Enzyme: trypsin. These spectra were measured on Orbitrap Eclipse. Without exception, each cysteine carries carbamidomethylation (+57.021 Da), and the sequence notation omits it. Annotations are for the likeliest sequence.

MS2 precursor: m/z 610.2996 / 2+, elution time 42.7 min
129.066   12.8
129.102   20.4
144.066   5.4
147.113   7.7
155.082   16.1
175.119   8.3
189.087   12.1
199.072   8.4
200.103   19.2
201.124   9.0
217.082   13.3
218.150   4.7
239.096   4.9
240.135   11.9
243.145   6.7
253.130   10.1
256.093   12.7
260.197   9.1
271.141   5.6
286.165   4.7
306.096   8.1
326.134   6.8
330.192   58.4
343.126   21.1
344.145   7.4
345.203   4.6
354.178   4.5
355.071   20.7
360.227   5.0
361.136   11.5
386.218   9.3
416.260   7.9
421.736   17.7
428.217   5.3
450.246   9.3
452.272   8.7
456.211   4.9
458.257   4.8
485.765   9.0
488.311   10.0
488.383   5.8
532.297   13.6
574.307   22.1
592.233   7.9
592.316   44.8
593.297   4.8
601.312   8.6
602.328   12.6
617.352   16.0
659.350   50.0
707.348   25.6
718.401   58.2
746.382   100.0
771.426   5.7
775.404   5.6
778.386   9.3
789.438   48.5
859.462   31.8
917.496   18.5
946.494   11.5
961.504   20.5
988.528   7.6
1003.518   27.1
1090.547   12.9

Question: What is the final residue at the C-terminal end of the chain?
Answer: R, that is, arginine.

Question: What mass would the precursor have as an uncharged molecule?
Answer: Mass (neutral) 1218.585 Da, computed as (m/z − 1.00728) × 2.

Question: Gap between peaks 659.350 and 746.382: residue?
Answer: The residue matching the gap of 87.032 is serine (S), residue mass 87.032.

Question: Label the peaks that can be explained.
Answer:
175.119	y1
416.260	y3
602.328	y5
659.350	y6
746.382	y7
859.462	y8
946.494	y9
1003.518	y10
217.082	b2
361.136	b4
199.072	b2-18
256.093	b3-18
343.126	b4-18
456.211	b5-18
189.087	a2
428.217	internal-GELQ

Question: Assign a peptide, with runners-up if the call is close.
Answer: DTGSLSGGELQR
Conf.: 99%

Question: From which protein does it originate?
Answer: Uncharacterized ABC transporter ATP-binding protein Rv2326c (Rv2326c, P9WQI7), residues 370 to 381.

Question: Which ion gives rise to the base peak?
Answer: m/z 746.382 is identified as y7, representing the last 7 residues (SGGELQR), charge 1+.

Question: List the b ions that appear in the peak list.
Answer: b2 and b4.